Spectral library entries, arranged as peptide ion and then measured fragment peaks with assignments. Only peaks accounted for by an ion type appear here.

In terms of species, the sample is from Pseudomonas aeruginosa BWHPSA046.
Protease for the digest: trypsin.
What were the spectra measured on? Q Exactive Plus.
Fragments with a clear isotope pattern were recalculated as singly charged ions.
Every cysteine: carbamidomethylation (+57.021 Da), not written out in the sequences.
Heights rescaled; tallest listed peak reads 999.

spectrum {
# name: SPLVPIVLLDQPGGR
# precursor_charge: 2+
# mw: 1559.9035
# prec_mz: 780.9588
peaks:
175.119   35 y1 | 183.150   59 internal PL-CO |
185.092   51 b2 | 199.181   60 internal LL-CO |
211.145   60 internal PL | 212.103   46 internal PGG |
227.175   41 internal LL | 280.166   31 b3-H2O |
298.175   411 b3 | 310.213   49 internal PLV |
369.251   79 a4 | 397.246   125 b4 |
514.274   115 y5 | 742.375   23 y7 |
855.462   51 y8 | 954.535   53 y9 |
1164.672   999 y11
}
Est. probability: 0.99

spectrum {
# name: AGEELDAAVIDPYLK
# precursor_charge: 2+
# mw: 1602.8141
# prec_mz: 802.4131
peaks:
187.072   152 internal GE | 258.110   396 b3 |
259.093   195 internal EE | 387.152   255 b4 |
520.315   804 y4 | 748.424   392 y6 |
757.350   238 b8 | 847.484   267 y7 |
918.520   419 y8 | 989.562   471 y9 |
1104.589   999 y10
}
Est. probability: 0.99

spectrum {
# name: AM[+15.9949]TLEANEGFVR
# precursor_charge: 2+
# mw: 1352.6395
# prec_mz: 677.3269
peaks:
175.119   207 y1 | 219.081   218 b2 |
274.188   58 y2 | 302.118   146 b3-H2O |
320.128   171 b3 | 415.207   57 b4-H2O |
478.278   47 y4 | 559.282   54 y10-H2O(2+) |
562.265   84 b5 | 645.329   101 prec-CH4SO(2+) |
721.366   68 y6 | 792.392   418 y7 |
921.439   819 y8 | 1034.526   370 y9 |
1117.557   103 y10-H2O | 1135.577   999 y10
}
Est. probability: 0.99

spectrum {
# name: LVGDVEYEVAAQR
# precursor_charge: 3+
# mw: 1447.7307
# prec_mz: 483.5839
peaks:
101.072   93 imm Q | 102.055   424 imm E |
136.075   876 imm Y | 175.119   473 y1 |
185.166   263 a2 | 213.161   143 b2 |
272.126   114 internal VGD | 303.178   98 y2 |
374.216   308 y3 | 428.225   77 y4-NH3 |
445.251   999 y4 | 544.318   689 y5 |
613.314   71 b6 | 673.363   197 y6
}
Est. probability: 0.99

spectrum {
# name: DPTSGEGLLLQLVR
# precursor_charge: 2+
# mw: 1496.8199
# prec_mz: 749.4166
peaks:
175.119   645 y1 | 185.092   464 a2 |
213.087   387 b2 | 296.124   245 b3-H2O |
741.499   303 y6 | 911.599   999 y8 |
1040.637   502 y9 | 1097.662   944 y10 |
1184.702   925 y11 | 1285.722   257 y12
}
Est. probability: 0.99

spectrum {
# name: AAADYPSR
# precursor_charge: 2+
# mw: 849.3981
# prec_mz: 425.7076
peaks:
136.076   189 imm Y | 143.082   588 b2 |
159.077   48 internal AD-CO | 175.119   265 y1 |
187.072   51 internal AD | 214.119   76 b3 |
261.638   57 y4(2+) | 342.179   38 y3-NH3 |
359.204   442 y3 | 522.267   780 y4 |
637.293   529 y5 | 708.331   999 y6 |
779.367   113 y7
}
Est. probability: 0.99